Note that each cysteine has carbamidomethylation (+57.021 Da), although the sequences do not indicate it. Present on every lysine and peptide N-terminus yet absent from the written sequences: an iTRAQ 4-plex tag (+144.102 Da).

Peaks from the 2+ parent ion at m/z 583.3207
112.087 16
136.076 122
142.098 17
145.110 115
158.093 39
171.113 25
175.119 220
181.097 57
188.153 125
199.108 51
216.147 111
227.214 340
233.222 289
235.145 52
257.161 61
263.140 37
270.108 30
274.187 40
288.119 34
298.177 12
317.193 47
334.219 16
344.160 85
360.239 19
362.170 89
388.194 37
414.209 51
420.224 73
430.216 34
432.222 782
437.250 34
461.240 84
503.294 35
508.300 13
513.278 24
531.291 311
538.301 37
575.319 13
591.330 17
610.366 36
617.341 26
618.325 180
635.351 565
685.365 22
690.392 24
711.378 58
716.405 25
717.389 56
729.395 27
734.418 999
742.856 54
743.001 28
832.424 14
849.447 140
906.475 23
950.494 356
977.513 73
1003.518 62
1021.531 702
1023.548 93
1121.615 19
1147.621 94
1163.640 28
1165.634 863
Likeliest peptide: ATDVPTYVR
How sure: 0.99
PTMs: only the fixed ones; Molecular formula: C49[13C]3H84N13[15N]O16; Monoisotopic mass: 1164.6261 Da; Intensity explained: 74%; Protein match: ATP phosphoribosyltransferase (hisG, Q5F7E0); Observed mass: 1164.627 Da; Stretches of unproven order: none
Fragment ions: 175.119 = y1, 274.187 = y2, 437.250 = y3, 538.301 = y4, 635.351 = y5, 734.418 = y6, 849.447 = y7, 950.494 = y8, 216.147 = b1, 317.193 = b2, 432.222 = b3, 531.291 = b4, 729.395 = b6, 158.093 = y1-NH3, 257.161 = y2-NH3, 420.224 = y3-NH3, 617.341 = y5-H2O, 618.325 = y5-NH3, 716.405 = y6-H2O, 717.389 = y6-NH3, 832.424 = y7-NH3, 414.209 = b3-H2O, 513.278 = b4-H2O, 711.378 = b6-H2O, 188.153 = a1, 503.294 = a4, 1165.634 = precursor, 171.113 = int(PT-CO), 181.097 = int(PT-H2O), 199.108 = int(PT), 235.145 = int(YV-CO), 263.140 = int(YV), 298.177 = int(VPT), 344.160 = int(PTY-H2O), 362.170 = int(PTY), 461.240 = int(VPTY), 112.087 = Imm-R-NH3, 136.076 = Imm-Y, 145.110 = cleaved tag

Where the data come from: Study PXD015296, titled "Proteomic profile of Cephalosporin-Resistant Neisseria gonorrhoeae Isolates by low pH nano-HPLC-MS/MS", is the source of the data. The biological material was derived from Neisseria gonorrhoeae. The digest was prepared with trypsin. Acquired on Q Exactive.